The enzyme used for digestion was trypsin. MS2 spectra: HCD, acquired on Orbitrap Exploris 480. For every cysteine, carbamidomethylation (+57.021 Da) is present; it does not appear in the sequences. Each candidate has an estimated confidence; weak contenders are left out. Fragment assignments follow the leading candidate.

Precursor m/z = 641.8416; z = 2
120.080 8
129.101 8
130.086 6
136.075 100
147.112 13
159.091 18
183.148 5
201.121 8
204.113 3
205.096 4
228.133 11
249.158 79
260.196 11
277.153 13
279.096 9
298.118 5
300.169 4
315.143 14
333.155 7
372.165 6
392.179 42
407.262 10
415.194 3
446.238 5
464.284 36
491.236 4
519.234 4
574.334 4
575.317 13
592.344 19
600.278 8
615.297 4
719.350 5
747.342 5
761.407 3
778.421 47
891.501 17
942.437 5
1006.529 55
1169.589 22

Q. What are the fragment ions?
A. 120.080 immonium F, 129.101 y1-H2O, 130.086 y1-NH3, 136.075 immonium Y, 147.112 y1, 159.091 immonium W, 205.096 int GF, 249.158 a2, 260.196 y2, 277.153 b2, 279.096 int YD, 300.169 int IW, 315.143 int WQ, 333.155 int QGF, 372.165 int WQG, 392.179 b3, 407.262 y3, 415.194 int DIW, 446.238 int QGFL, 464.284 y4, 519.234 int WQGF, 575.317 y5-NH3, 592.344 y5, 778.421 y6, 891.501 y7, 1006.529 y8, 1169.589 y9

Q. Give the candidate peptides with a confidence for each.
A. IYDIWQGFLK, probability 0.99